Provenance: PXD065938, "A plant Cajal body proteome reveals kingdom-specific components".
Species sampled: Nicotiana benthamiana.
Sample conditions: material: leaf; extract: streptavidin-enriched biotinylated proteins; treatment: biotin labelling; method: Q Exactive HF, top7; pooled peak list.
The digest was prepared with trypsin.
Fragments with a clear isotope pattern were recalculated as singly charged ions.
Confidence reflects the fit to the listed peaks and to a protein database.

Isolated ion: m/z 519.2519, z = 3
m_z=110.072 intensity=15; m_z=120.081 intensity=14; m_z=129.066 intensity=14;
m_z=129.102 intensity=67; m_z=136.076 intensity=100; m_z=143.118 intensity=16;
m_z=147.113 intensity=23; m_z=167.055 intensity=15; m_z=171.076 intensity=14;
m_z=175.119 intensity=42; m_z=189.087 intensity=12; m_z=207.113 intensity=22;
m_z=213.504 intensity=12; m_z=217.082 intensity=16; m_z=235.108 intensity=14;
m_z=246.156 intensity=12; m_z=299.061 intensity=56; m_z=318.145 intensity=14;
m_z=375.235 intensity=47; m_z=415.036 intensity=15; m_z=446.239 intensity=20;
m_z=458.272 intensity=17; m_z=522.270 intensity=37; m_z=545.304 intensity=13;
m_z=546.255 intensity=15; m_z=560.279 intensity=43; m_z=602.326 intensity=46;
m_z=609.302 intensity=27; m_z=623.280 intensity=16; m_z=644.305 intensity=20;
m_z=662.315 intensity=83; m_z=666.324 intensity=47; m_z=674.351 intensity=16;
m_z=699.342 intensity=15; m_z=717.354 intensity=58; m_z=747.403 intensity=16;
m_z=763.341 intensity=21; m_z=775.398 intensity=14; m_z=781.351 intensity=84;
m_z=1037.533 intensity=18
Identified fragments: 175.119 = y1 +R | 375.235 = y3 +SL | 522.270 = y4 +M(+15.99) | 609.302 = y5 +S | 666.324 = y6 +G | 781.351 = y7 +N(+0.98) | 217.082 = b2 +TD | 662.315 = b6 | 775.398 = b7 +I | 458.272 = y4-CH4SO | 545.304 = y5-CH4SO | 602.326 = y6-CH4SO | 717.354 = y7-CH4SO | 763.341 = y7-H2O | 644.305 = b6-H2O | 189.087 = a2 | 747.403 = a7 | 318.145 = int(PYG) | 446.239 = int(KPYG) | 546.255 = int(PYGIN(+0.98)) | 136.076 = immonium Y
Candidate: TDKPYGIN(+0.98)GSM(+15.99)SLR [99%]
Modifications: deamidation on N8 and oxidation on M11; Precursor error: -0.6 ppm; Intensity explained: 64%; Cleavages seen: 8 of 13; Measured neutral mass: 1554.734 Da